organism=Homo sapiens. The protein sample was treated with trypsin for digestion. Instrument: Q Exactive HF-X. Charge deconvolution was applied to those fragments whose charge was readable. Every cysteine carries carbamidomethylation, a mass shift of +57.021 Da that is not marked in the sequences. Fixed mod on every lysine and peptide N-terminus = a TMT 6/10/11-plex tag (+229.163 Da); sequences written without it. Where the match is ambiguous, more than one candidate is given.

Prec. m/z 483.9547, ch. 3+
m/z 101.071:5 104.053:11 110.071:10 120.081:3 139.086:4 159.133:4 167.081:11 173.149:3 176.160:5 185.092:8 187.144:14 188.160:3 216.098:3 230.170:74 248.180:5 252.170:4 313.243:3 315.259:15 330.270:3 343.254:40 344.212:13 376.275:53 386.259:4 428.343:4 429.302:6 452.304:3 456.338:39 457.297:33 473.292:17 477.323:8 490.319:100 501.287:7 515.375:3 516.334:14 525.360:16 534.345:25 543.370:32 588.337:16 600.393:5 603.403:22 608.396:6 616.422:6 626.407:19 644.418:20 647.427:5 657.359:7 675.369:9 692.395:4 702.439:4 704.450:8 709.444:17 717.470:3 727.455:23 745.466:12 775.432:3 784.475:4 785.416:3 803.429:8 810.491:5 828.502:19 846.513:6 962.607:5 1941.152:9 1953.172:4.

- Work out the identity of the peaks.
  y1 +K 376.28
y2 +T 477.32
y3 +G 534.35
y4 +L 647.43
b1 +N 344.21
b2 +L 457.30
b3 +M 588.34
b4 +S 675.37
b5 +Q 803.43
y3-H2O 516.33
b4-H2O 657.36
b5-H2O 785.42
a2 429.30
a5 775.43
immonium Q 101.07
immonium M 104.05
whole tag 230.17

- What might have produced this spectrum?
  NLMSQLGTK
Posterior probability: 0.99